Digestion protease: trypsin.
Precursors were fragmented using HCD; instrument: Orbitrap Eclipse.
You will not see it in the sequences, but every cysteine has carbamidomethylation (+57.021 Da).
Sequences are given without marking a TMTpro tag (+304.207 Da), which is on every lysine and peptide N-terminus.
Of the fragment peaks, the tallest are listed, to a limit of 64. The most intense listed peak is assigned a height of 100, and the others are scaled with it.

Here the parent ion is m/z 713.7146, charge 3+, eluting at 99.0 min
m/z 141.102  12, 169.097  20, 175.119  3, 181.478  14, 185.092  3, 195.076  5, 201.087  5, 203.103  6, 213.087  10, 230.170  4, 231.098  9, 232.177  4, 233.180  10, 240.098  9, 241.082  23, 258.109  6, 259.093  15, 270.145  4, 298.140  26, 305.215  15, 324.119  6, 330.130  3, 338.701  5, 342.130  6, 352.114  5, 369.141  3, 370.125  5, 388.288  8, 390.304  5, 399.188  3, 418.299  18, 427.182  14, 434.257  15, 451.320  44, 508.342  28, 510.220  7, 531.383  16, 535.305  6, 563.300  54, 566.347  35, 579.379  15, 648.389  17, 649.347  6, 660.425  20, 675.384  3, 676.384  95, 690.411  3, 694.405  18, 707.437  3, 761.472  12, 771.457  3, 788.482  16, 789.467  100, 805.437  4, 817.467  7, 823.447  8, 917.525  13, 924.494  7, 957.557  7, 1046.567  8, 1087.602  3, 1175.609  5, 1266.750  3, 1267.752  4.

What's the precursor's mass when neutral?
Subtract 1.00728 from the m/z and multiply the result by 3: 2138.122 Da.

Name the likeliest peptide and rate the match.
EELLPAEETEQDK - 0.99

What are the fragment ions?
* 141.102 = internal PA-CO
* 169.097 = internal PA
* 201.087 = internal AE
* 203.103 = internal ET-CO
* 213.087 = internal ET-H2O
* 231.098 = internal ET
* 240.098 = internal EQ-H2O
* 241.082 = internal EE-H2O
* 258.109 = internal EQ
* 259.093 = internal EE
* 298.140 = internal PAE
* 305.215 = intact tag
* 330.130 = internal AEE
* 338.701 = y3-H2O++
* 427.182 = internal PAEE
* 434.257 = b1
* 451.320 = y1
* 535.305 = a2
* 563.300 = b2
* 566.347 = y2
* 648.389 = a3
* 676.384 = b3
* 694.405 = y3
* 761.472 = a4
* 771.457 = b4-H2O
* 789.467 = b4
* 805.437 = y4-H2O
* 823.447 = y4
* 924.494 = y5
* 957.557 = b6

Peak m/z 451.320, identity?
m/z 451.320 is labelled y1, which refers to the last residue (K), charge 1+.

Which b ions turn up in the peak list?
b1, b2, b3, b4 and b6.